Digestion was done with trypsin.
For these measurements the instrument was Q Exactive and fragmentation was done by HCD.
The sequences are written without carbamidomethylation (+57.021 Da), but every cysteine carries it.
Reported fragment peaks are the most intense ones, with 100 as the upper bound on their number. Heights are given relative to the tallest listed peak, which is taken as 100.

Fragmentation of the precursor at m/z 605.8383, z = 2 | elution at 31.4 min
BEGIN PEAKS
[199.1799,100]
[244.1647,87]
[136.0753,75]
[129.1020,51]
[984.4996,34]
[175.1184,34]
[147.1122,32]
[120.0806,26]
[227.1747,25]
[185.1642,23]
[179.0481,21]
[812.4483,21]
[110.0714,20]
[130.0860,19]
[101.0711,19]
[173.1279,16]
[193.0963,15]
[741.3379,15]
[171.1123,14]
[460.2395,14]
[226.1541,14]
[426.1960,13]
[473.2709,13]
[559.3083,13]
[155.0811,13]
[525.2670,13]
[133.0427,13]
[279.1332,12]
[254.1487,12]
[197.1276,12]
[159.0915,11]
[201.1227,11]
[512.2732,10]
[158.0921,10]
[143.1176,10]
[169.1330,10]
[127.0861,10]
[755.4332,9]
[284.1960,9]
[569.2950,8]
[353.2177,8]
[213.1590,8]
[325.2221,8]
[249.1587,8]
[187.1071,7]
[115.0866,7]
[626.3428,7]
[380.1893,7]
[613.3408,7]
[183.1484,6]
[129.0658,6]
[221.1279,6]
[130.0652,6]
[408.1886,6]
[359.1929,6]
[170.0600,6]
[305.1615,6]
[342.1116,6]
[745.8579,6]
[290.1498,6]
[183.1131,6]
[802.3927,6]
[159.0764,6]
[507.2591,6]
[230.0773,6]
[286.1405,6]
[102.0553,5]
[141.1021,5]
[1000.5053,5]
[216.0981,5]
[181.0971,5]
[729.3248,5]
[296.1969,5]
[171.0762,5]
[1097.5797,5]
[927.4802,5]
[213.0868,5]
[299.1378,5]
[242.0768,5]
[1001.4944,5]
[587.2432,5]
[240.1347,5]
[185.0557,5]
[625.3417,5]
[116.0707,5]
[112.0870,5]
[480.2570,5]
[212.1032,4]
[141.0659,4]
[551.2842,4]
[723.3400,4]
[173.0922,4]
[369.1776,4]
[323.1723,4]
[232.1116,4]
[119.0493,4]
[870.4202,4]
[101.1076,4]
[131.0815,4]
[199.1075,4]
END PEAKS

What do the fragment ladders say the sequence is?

The precursor's neutral mass is 1209.662 Da, given m/z 605.8383 and charge 2+.

y fragments, read from the C-terminus, starting with one water and one proton (19.018):
y1 147.1122: +128.0944 = K
y2 244.1647: +97.0525 = P
y3 359.1929: +115.0282 = D
y4 460.2395: +101.0466 = T
y5 559.3083: +99.0688 = V
y7 755.4332: +196.1249 = tentatively P + V, order unknown
y8 812.4483: +57.0151 = G
y9 927.4802: +115.0319 = D
y10 984.4996: +57.0194 = G
y11 1097.5797: +113.0801 = L/I
Spacing between the final y ion and MH+: 113.09 = L/I

b ladder (N-terminus first), start = proton (1.007):
b2 227.1747: +226.1674 = maybe L/I + L/I
b3 284.1960: +57.0213 = G

Combined: LLGDG<196.1249>VTDPK. These steps give only the mass of each gap. L stands for leucine or isoleucine, which have the same mass.

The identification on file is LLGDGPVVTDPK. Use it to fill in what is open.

Gap 196.1249 -> PV (196.121)
The whole peptide comes to 1209.661 Da, against 1209.662 measured.

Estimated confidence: 0.99
Peak labels: a2 = 199.18, y2 = 244.16, y1-18 = 129.10, y10 = 984.50, y1 = 147.11, b2 = 227.17, y8 = 812.45, y1-17 = 130.09, y4 = 460.24, y2-18 = 226.15, y5 = 559.31, int GPV = 254.15, int PVVTD = 512.27, y7 = 755.43, b3 = 284.20, int GPVV = 353.22, y3 = 359.19, int GDG = 230.08, int LGD = 286.14, int PVV = 296.20, y11 = 1097.58, y9 = 927.48, int DGPV = 369.18, imm(K) = 101.11